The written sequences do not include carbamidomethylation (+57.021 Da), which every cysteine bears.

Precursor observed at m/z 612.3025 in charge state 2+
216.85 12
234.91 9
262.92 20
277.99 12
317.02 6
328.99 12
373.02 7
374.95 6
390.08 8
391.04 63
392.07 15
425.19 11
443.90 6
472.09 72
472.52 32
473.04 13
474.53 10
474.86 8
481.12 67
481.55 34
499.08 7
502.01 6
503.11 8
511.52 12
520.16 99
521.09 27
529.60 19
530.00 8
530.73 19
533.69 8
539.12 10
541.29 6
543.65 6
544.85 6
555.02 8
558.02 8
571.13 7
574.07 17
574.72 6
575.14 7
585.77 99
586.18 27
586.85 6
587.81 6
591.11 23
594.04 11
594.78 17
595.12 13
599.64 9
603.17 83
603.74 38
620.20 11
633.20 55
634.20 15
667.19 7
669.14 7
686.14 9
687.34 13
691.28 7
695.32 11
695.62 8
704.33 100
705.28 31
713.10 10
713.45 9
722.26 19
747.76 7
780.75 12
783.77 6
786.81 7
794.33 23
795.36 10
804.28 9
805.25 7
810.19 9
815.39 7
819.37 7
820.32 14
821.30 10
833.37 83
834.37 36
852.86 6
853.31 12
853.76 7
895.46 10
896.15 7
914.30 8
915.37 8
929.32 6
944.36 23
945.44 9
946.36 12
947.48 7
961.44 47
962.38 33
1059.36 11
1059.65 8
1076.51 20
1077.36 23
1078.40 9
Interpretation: FDQEALELMK
Conf.: 99%
Chemical formula: C54H86N12O18S; Precursor mass error: +0.1 ppm; Explained intensity: 50%; Bond coverage: 7 of 9; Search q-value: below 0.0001; Observed mass: 1222.590 Da; Order taken from the database: L6-L8
Fragment annotation:
m/z 262.92: b2+
m/z 277.99: y2+
m/z 373.02: b3-H2O+
m/z 391.04: b3+
m/z 392.07: b3+ isotope
m/z 481.12: y8++
m/z 502.01: b4-H2O+
m/z 503.11: b4-NH3+
m/z 520.16: y4+ or b4+
m/z 591.11: b5+
m/z 603.17: precursor-H2O++
m/z 633.20: y5+
m/z 634.20: y5+ isotope
m/z 686.14: b6-H2O+
m/z 704.33: y6+
m/z 705.28: y6+ isotope
m/z 833.37: y7+
m/z 834.37: y7+ isotope
m/z 929.32: b8-NH3+
m/z 944.36: y8-NH3+
m/z 945.44: y8-NH3+ isotope
m/z 946.36: b8+
m/z 947.48: b8+ isotope
m/z 961.44: y8+
m/z 962.38: y8+ isotope
m/z 1059.36: b9-H2O+
m/z 1076.51: y9+
m/z 1077.36: b9+
m/z 1078.40: b9+ isotope

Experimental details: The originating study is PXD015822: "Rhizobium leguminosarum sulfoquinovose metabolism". The sample was prepared from Rhizobium cf. leguminosarum. Recorded for this sample: material: whole cell lysate; treatment: sulfoquinovose. The proteins had been digested by trypsin. Instrument and fragmentation method: LTQ Orbitrap Elite, CID. Fragment masses are of low resolution, good to about 0.5 m/z.